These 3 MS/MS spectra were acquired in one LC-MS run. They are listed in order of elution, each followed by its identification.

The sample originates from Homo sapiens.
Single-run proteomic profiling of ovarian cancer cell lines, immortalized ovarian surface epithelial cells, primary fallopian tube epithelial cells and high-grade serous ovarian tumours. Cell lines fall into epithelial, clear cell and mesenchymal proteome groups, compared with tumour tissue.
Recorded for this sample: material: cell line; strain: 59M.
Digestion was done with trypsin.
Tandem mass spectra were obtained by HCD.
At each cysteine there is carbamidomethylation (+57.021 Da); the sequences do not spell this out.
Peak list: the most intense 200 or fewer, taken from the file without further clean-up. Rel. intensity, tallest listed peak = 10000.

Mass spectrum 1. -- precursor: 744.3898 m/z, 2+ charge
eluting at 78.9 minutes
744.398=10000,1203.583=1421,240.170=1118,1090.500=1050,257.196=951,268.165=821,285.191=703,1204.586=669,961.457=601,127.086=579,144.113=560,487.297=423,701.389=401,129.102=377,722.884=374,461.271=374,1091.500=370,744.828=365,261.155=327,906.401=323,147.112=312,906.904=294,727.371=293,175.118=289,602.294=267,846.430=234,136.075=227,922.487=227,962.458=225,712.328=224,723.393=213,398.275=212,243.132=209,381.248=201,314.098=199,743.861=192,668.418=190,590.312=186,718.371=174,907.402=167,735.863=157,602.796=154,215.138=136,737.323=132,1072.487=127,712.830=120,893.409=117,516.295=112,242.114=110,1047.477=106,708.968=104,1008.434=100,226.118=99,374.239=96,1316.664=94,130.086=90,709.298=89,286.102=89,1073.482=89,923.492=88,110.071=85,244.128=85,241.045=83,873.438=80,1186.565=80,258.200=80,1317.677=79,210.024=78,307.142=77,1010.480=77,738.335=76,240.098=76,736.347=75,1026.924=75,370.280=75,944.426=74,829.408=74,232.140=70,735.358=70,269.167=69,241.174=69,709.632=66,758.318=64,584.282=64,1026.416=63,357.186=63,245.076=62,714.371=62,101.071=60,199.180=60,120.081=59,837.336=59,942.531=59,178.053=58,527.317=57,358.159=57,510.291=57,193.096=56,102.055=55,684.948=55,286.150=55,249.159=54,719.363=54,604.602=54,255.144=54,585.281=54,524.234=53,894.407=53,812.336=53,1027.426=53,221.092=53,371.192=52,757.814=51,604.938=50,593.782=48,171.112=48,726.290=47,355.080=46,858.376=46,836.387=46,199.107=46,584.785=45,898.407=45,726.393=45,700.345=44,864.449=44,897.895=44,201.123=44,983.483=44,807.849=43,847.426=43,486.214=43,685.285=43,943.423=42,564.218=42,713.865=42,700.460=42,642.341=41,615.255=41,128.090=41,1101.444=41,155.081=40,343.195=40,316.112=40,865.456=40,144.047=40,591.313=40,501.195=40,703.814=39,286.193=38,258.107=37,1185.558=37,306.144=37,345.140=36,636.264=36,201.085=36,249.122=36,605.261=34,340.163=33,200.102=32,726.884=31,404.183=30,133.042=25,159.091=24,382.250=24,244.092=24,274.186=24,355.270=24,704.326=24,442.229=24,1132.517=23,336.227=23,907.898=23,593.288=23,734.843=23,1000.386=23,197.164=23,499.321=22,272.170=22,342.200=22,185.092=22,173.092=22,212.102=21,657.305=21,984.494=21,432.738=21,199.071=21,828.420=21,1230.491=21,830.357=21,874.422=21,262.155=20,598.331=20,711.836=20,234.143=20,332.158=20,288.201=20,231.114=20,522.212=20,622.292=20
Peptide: (+43.01)-KIIEDQQESLNK
Reliability: fairly high
Lower-ranked matches: K(+43.01)IIEDQQESLNK [very low]
Too few site-determining ions to place the modification firmly.
Assigned peaks (best match): 101.07 immonium Q, 102.06 immonium E, 129.10 y1-H2O, 130.09 y1-NH3, 144.11 a1, 147.11 y1, 201.12 internal-SL, 215.14 internal-IE-CO, 240.10 internal-QE-H2O, 243.13 internal-IE, 244.09 internal-DQ, 244.13 y2-NH3, 245.08 internal-ED, 257.20 a2, 258.11 internal-QE, 258.20 a2 13C, 261.16 y2, 262.16 y2 13C, 268.17 b2-NH3, 269.17 b2-NH3 13C, 285.19 b2, 286.19 b2 13C, 345.14 internal-QES, 358.16 internal-IED, 370.28 a3, 374.24 y3, 381.25 b3-NH3, 382.25 b3-NH3 13C, 398.28 b3, 461.27 y4, 486.21 internal-IEDQ, 499.32 a4, 501.20 internal-EDQQ, 510.29 b4-NH3, 527.32 b4, 590.31 y5, 591.31 y5 13C, 593.29 y10-H2O^2, 593.78 y10-NH3^2, 602.29 y10^2, 602.80 y10^2 13C, 642.34 b5, 718.37 y6, 828.42 y7-H2O, 829.41 y7-NH3, 846.43 y7, 847.43 y7 13C, 944.43 y8-NH3, 961.46 y8, 962.46 y8 13C, 1010.48 b8-NH3, 1072.49 y9-H2O, 1073.48 y9-H2O 13C, 1090.50 y9, 1091.50 y9 13C, 1186.57 y10-NH3, 1203.58 y10, 1204.59 y10 13C, 1316.66 y11, 1317.68 y11 13C

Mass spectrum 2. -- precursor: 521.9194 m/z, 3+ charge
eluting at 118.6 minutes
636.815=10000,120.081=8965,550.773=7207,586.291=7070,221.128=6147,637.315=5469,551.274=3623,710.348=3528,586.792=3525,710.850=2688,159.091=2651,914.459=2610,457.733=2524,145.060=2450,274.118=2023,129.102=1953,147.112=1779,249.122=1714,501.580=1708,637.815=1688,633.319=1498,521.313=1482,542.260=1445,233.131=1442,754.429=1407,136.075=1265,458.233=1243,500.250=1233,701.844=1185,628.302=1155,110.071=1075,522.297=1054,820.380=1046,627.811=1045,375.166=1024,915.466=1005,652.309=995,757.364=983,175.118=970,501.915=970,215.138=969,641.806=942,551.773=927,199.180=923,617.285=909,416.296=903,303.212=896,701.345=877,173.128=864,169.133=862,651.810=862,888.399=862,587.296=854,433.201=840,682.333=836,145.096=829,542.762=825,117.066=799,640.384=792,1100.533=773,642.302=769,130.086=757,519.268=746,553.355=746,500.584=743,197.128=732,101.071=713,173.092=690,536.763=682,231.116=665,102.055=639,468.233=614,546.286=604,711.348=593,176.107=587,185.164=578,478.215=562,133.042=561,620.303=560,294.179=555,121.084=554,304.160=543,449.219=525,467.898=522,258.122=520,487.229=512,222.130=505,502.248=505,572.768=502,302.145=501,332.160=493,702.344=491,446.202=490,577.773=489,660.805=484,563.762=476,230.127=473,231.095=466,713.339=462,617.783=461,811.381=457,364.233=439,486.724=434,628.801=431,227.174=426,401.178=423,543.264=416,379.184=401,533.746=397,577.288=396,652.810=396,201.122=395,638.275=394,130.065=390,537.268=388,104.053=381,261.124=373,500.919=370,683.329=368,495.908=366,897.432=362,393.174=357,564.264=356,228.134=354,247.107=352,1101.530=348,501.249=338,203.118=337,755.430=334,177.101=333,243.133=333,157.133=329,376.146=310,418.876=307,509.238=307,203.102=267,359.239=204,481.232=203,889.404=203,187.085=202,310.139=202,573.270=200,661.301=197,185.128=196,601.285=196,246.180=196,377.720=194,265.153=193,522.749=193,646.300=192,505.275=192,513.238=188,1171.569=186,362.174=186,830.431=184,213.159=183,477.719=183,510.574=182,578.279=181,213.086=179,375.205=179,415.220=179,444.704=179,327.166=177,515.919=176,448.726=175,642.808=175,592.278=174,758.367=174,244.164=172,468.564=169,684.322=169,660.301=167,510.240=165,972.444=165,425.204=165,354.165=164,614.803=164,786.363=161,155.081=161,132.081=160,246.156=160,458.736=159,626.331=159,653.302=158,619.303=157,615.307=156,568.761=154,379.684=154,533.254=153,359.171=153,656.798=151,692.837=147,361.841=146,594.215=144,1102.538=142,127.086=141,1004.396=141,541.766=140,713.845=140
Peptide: (+43.01)-TFTAWCNSHLRK
Reliability: high
Assigned peaks: 110.07 immonium H, 117.07 a1, 120.08 immonium F, 121.08 immonium F 13C, 129.10 y1-H2O, 130.09 y1-NH3, 133.04 immonium C(cam), 145.06 b1, 145.10 internal-TA-CO, 147.11 y1, 155.08 internal-TA-H2O, 159.09 immonium W, 173.09 internal-TA, 221.13 internal-FT-CO, 222.13 internal-FT-CO 13C, 230.13 internal-AW-CO, 249.12 internal-FT, 258.12 internal-AW, 274.12 b2-H2O, 303.21 y2, 359.17 internal-TAW, 375.17 b3-H2O, 377.72 y6^2, 393.17 b3, 416.30 y3, 446.20 b4-H2O, 448.73 y7-H2O^2, 449.22 y7-NH3^2, 457.73 y7^2, 458.23 y7^2 13C, 458.74 y7^2 13C2, 515.92 precursor-H2O^3, 541.77 y8-H2O^2, 542.26 y8-NH3^2, 542.76 y8-NH3^2 13C, 543.26 y8-NH3^2 13C2, 550.77 y8^2, 551.27 y8^2 13C, 551.77 y8^2 13C2, 553.36 y4, 577.29 y9-H2O^2, 577.77 y9-NH3^2, 578.28 y9-NH3^2 13C, 586.29 y9^2, 586.79 y9^2 13C, 587.30 y9^2 13C2, 627.81 y10-H2O^2, 628.30 y10-NH3^2, 628.80 y10-NH3^2 13C, 636.82 y10^2, 637.32 y10^2 13C, 637.82 y10^2 13C2, 640.38 y5, 701.35 y11-H2O^2, 701.84 y11-H2O^2 13C, 702.34 y11-H2O^2 13C2, 710.35 y11^2, 710.85 y11^2 13C, 711.35 y11^2 13C2, 754.43 y6, 755.43 y6 13C, 897.43 y7-NH3, 914.46 y7, 915.47 y7 13C, 1100.53 y8, 1101.53 y8 13C, 1102.54 y8 13C2, 1171.57 y9

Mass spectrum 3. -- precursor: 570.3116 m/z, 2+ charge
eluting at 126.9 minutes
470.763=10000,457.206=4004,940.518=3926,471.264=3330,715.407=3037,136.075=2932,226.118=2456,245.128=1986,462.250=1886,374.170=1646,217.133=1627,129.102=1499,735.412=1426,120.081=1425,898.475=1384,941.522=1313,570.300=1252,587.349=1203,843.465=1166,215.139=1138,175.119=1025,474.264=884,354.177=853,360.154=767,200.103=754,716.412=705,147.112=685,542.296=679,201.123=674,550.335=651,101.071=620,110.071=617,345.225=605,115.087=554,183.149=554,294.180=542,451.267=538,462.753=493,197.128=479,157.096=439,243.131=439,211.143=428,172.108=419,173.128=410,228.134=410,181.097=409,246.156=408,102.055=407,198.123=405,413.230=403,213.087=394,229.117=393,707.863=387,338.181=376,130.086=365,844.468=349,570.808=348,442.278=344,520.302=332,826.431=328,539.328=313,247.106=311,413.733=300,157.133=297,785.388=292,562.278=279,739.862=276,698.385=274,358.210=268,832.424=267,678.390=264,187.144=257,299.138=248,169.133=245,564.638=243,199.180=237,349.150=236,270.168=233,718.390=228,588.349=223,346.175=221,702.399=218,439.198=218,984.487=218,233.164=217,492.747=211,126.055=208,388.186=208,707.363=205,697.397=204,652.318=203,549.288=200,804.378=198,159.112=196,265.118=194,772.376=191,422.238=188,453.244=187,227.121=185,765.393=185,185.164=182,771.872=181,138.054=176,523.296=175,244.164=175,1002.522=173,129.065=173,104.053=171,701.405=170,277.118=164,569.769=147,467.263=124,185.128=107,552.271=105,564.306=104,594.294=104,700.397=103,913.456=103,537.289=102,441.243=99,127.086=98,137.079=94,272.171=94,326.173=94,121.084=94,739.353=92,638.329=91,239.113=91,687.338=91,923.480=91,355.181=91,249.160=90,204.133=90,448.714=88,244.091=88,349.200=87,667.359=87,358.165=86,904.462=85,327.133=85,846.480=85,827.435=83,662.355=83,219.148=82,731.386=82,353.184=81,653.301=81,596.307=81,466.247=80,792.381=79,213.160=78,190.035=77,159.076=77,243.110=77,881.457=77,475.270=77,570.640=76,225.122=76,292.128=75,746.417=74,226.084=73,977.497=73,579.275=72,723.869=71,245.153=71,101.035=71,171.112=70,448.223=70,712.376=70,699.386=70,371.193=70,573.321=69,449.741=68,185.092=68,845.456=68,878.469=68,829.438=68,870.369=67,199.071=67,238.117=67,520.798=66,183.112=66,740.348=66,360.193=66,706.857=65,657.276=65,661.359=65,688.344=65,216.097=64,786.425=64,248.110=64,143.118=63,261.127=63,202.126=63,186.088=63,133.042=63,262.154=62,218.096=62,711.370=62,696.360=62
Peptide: (+43.01)-GVPQQIEVAR
Reliability: high
Assigned peaks: 101.04 b1, 101.07 immonium Q, 102.06 immonium E, 172.11 a2, 175.12 y1, 200.10 b2, 246.16 y2, 294.18 y5^2, 345.23 y3, 349.20 y6-H2O^2, 353.18 internal-QIE-H2O, 354.18 internal-PQQ, 355.18 internal-PQQ 13C, 358.21 y6^2, 371.19 internal-QIE, 413.23 y7-H2O^2, 413.73 y7-H2O^2 13C, 422.24 y7^2, 453.24 internal-VPQQ, 462.25 y8-NH3^2, 462.75 y8-NH3^2 13C, 467.26 internal-PQQI, 470.76 y8^2, 471.26 y8^2 13C, 474.26 y4, 475.27 y4 13C, 520.30 y9^2, 587.35 y5, 588.35 y5 13C, 596.31 internal-PQQIE, 697.40 y6-H2O, 698.39 y6-NH3, 699.39 y6-NH3 13C, 715.41 y6, 716.41 y6 13C, 843.47 y7, 844.47 y7 13C, 940.52 y8, 941.52 y8 13C